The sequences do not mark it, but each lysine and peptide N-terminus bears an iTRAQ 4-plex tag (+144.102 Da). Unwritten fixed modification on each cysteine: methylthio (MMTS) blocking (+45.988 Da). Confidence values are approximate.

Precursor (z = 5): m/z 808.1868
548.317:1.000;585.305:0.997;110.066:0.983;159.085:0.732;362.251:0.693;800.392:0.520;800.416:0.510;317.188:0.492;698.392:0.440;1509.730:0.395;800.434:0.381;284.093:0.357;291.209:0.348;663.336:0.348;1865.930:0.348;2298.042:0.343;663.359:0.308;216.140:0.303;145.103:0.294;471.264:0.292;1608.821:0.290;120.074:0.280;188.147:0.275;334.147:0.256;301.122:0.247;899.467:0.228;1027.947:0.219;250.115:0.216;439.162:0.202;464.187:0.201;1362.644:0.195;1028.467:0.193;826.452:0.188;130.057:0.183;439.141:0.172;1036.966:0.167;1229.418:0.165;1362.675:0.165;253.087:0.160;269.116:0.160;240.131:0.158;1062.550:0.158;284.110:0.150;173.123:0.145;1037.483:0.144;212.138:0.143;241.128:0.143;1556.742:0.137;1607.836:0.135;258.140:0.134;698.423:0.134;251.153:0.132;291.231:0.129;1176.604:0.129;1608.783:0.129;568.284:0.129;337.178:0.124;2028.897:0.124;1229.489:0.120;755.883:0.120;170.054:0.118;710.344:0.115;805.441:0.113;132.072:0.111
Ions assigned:
y1 +K: 291.21
y2 +A: 362.25
y4 +GE: 548.32
y5 +D: 663.34
y6 +H: 800.39
y7 +V: 899.47
y8 +Y: 1062.55
y10 +WN: 1362.64
y11 +F: 1509.73
y12 +V: 1608.78
y15 +GSI: 1865.93
b2 +AT: 317.19
b4 +PG: 471.26
b5 +N: 585.31
b6 +I: 698.39
b7 +Q: 826.45
b18^2+: 1036.97
b5-NH3: 568.28
b18-H2O^2+: 1027.95
b21-H2O: 2298.04
a1: 188.15
int. WNY: 464.19
Leading candidate: ATPGNIQSCDLHEGDWGTVGSIVFWNYVHDGEAK
How sure: 99%
PTMs: only the fixed ones; Chemical formula: C173[13C]6H262N46[15N]2O55S2; Error: +5.3 ppm; Share of listed intensity explained: 47%

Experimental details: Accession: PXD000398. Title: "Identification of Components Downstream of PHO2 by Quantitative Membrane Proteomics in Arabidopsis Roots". Organism(s): Arabidopsis thaliana. The study searched for proteins downstream of the ubiquitin-conjugating enzyme PHO2 in Arabidopsis roots. It used iTRAQ-labelled quantitative membrane proteomics, comparing wild type and the pho2 mutant under two phosphate growth conditions, with SCX-fractionated replicate sets. Enzymatic digestion was performed using trypsin. These spectra were measured on TripleTOF 5600.